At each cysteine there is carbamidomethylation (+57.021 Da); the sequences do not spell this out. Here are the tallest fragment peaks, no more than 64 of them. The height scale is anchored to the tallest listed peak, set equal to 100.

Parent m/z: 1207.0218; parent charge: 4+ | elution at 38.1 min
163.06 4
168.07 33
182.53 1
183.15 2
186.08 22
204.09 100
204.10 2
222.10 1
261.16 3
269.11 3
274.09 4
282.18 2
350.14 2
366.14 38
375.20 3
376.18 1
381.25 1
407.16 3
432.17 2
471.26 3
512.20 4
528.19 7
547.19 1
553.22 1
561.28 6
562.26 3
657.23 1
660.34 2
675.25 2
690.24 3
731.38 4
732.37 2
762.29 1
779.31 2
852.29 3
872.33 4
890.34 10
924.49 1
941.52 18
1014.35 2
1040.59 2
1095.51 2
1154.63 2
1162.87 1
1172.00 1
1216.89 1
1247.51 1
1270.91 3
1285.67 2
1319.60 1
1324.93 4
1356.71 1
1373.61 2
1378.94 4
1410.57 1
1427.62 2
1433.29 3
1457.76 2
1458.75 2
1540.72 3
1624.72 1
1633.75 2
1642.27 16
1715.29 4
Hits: unidentified
Neutral mass: 4824.058 Da

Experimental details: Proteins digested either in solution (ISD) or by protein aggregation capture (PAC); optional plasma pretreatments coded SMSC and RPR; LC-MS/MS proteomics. The sample was digested using trypsin. MS2 fragmentation method: HCD.